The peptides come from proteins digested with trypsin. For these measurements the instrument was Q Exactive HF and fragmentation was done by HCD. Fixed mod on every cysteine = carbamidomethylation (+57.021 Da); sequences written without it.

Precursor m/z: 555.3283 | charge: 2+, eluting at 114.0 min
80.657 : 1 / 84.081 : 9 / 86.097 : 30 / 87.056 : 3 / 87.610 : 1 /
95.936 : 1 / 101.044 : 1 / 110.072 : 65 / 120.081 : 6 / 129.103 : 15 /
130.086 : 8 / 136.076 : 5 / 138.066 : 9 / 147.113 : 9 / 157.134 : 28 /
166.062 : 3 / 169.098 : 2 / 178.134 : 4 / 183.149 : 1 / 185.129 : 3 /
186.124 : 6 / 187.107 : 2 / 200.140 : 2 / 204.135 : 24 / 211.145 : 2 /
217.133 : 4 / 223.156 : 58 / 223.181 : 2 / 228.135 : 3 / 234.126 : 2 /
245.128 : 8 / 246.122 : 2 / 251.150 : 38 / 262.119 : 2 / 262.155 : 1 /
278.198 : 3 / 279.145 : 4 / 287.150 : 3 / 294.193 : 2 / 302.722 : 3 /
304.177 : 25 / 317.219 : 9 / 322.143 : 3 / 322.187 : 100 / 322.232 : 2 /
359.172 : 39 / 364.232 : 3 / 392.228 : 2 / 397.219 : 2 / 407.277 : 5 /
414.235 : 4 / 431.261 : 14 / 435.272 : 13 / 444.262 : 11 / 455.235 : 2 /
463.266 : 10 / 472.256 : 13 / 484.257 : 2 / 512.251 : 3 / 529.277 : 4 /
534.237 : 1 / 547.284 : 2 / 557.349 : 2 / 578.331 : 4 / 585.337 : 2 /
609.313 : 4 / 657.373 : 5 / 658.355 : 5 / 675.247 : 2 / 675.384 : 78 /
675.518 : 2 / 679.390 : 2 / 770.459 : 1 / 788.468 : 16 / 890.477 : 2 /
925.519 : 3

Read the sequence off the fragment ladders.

Precursor record: m/z 555.3283 | charge 2+ | neutral mass 1108.642 Da.

Reading from the C-terminal end, the y series starts at water plus a proton (19.018):
y1 147.113: +128.095 = K
y2 204.135: +57.022 = G
y3 317.219: +113.084 = L/I
y4 431.261: +114.042 = N
y5 578.331: +147.070 = F
y6 675.384: +97.053 = P
y7 788.468: +113.084 = L/I
y8 925.519: +137.051 = H
What remains between the final y ion and the whole peptide (MH+)? 184.13 = a gap that fits A + L/I (order open)

Start at 1.007 (a proton) and follow the b series from the N-terminus:
b2 185.129: +184.122 = a gap that fits A + L/I (order open)
b3 322.187: +137.058 = H
b4 435.272: +113.085 = L/I
b6 679.390: +244.118 = a gap that fits F + P, or L/I + M (order open)

The steps fix <gap 184.122>HLPFNLGK, where a mass stands for residues that they leave open. Leu and Ile weigh the same, so both are written L.

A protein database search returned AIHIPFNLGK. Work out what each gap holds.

The gap of 184.122 is AI, calculated 184.121.
Peptide mass: 1108.639 Da (calculated).

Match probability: 0.99
Assignments: 147.113 is y1, 204.135 is y2, 317.219 is y3, 431.261 is y4, 578.331 is y5, 675.384 is y6, 788.468 is y7, 925.519 is y8, 463.266 is y8^2, 185.129 is b2, 322.187 is b3, 435.272 is b4, 679.390 is b6, 397.219 is b7^2, 129.103 is y1-H2O, 130.086 is y1-NH3, 186.124 is y2-H2O, 187.107 is y2-NH3, 414.235 is y4-NH3, 658.355 is y6-NH3, 304.177 is b3-H2O, 157.134 is a2, 294.193 is a3, 407.277 is a4, 183.149 is internal IP-CO, 200.140 is internal NL-CO, 211.145 is internal IP, 217.133 is internal PF-CO, 223.156 is internal IH-CO, 228.135 is internal NL, 234.126 is internal FN-CO, 245.128 is internal PF, 251.150 is internal IH, 262.119 is internal FN, 359.172 is internal PFN, 364.232 is internal IHI, 472.256 is internal IPFN, 529.277 is internal PFNLG, 84.081 is Imm-K-NH3, 86.097 is Imm-L/I, 87.056 is Imm-N, 110.072 is Imm-H, 120.081 is Imm-F